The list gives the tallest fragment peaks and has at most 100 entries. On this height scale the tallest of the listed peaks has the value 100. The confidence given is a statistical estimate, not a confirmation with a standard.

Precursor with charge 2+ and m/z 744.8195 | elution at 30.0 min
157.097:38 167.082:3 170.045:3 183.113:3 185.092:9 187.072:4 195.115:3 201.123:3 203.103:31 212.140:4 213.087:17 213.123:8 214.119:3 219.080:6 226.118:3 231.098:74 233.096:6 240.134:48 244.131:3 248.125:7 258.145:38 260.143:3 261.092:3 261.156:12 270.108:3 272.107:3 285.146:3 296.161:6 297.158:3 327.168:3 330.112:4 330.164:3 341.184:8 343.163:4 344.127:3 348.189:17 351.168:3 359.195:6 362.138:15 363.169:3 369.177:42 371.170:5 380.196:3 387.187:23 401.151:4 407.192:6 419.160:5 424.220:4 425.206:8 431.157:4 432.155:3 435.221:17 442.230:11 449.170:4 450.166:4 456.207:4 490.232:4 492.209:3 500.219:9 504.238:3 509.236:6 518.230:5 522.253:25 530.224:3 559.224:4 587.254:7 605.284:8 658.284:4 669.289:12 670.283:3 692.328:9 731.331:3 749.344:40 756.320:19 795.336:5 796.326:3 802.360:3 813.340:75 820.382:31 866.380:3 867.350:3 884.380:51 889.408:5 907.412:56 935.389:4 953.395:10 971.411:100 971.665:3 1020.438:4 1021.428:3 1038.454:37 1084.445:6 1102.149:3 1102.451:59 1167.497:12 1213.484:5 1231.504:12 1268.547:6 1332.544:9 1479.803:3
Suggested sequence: GVTEMSAGSM(+15.99)SSSNK (very high, 99%)
Elemental formula: C56H97N17O26S2
Monoisotopic mass: 1487.6232 Da
Error: +0.8 ppm
Matched intensity: 82%
Backbone bonds with an ion: 12 of 14
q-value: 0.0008
From protein: Low molecular mass lipoprotein 4 (LP4, Q00801)
Protein positions: 17-31
Precursor neutral mass: 1487.624 Da
Order not fixed by the main ion series: G1-V2, N14-K15
Interpreted peaks: b2 (157.097), int. VT-H2O (183.113), int. VT (201.123), int. TE-CO (203.103), int. TE-H2O (213.087), int. MS (219.080), int. TE (231.098), int. EM-CO (233.096), b3-H2O (240.134), y2-NH3 (244.131), b3 (258.145), int. EM (261.092), y2 (261.156), int. VTE (330.164), int. TEM-H2O (344.127), y3 (348.189), a4 (359.195), int. TEM (362.138), b4-H2O (369.177), b4 (387.187), int. EMSA (419.160), y4 (435.221), int. TEMS (449.170), a5 (490.232), b5-H2O (500.219), y5-H2O (504.238), b5 (518.230), y5 (522.253), b6-H2O (587.254), b7-H2O (658.284), y6 (669.289), y8-CH4SO (749.344), y7 (756.320), y8-H2O (795.336), y8 (813.340), y9-CH4SO (820.382), y9-NH3 (867.350), y9 (884.380), y10-CH4SO (907.412), y10-H2O (953.395), y10 (971.411), y11-CH4SO (1038.454), y11-H2O (1084.445), y11 (1102.451), y12-CH4SO (1167.497), y12-H2O (1213.484), y12 (1231.504), y13-CH4SO (1268.547), y13 (1332.544)

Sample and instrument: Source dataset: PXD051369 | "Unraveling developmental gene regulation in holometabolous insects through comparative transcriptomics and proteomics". The sample derives from Bombyx mori. The sample: material: whole animal; time: egg, freshly laid (white); stage: egg. Proteins were proteolysed with trypsin. Tandem mass spectra were obtained on Orbitrap Exploris 480 by means of HCD fragmentation.